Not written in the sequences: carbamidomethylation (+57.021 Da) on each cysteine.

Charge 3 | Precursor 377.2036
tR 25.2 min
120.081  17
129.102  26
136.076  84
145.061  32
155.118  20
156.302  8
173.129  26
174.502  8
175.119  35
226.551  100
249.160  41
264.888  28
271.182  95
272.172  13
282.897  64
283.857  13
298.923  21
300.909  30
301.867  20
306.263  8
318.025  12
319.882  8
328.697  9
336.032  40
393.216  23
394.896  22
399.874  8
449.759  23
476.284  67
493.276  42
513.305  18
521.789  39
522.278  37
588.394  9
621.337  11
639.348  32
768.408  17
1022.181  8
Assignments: 145.061 (b2), 175.119 (y1), 271.182 (y4 2+), 272.172 (y2), 328.697 (y5 2+), 393.216 (y6 2+), 449.759 (y7 2+), 493.276 (y8 2+), 521.789 (y9 2+), 768.408 (y6-NH3)
Interpretation: SGSIEDLRPR [99%]
Modifications: none
Formula: C46H80N16O17
Calculated mass: 1128.5887 Da
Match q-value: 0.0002
Residues the ladder does not order: L7-R8

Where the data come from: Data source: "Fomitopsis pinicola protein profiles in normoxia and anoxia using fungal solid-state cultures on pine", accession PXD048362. Species of origin: Fomitopsis pinicola. Peptides were produced with trypsin as the protease. The peptides were measured on Orbitrap Exploris 480.